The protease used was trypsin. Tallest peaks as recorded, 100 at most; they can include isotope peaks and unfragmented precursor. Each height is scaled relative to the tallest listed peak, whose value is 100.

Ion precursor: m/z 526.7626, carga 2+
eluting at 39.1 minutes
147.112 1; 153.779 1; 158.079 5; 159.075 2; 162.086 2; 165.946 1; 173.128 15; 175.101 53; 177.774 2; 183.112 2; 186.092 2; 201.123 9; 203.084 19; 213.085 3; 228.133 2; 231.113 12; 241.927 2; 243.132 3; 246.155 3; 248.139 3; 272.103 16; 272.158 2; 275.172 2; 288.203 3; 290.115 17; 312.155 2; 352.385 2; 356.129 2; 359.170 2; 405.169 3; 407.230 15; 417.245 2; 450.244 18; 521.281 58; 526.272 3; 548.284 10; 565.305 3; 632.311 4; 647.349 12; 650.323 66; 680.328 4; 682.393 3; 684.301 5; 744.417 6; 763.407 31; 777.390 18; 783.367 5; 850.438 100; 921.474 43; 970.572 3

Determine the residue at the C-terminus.
R (arginine).

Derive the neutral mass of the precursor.
1051.511 Da, i.e. (m/z − 1.00728) × 2.

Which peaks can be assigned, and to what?
246.155 y2 +AR, 450.244 y4 +GF, 521.281 y5 +A, 650.323 y6 +E, 763.407 y7 +L, 850.438 y8 +S, 921.474 y9 +A, 203.084 b2 +MA, 290.115 b3 +S, 632.311 y6-18, 272.103 b3-18, 159.075 internal AS, 173.128 internal SL-28, 183.112 internal SL-18, 201.123 internal SL, 243.132 internal LE, 272.158 internal ASL

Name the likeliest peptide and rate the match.
MASLEAGFAR
Probability: 0.99